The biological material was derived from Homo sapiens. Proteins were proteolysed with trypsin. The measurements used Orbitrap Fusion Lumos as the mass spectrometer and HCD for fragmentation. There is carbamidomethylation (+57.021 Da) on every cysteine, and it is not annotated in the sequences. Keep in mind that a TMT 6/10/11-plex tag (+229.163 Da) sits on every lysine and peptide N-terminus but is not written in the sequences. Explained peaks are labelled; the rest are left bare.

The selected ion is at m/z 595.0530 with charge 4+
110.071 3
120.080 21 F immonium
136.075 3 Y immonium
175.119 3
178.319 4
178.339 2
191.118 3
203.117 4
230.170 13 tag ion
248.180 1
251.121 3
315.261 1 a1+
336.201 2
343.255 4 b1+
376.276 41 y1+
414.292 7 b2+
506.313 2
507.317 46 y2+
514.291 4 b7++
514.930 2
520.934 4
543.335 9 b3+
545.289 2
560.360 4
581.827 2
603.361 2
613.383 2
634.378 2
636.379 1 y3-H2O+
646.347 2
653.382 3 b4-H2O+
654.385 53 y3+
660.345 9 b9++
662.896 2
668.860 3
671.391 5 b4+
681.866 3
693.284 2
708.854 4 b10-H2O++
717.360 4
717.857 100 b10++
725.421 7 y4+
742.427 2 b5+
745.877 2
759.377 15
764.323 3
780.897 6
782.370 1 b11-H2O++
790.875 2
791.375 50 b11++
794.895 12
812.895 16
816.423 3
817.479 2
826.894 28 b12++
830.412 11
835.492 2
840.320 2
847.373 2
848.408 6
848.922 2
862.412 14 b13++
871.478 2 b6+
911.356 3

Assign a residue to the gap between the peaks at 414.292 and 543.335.
The gap amounts to 129.043; the matching residue is glutamate (E) at residue mass 129.043.

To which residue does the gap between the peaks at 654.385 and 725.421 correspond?
Difference 71.036, in line with alanine (A) (residue mass 71.037).

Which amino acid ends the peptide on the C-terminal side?
Lysine (K).

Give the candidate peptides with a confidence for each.
LAEQAERYEDM[+15.9949]AAFMK
Conf.: almost certain

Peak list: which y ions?
y1, y2, y3 and y4.

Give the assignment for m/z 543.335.
At m/z 543.335 the ion is b3+, which denotes the first 3 residues (LAE), charge 1+.

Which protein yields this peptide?
14-3-3 protein sigma (SFN, P31947), residues 12 to 27.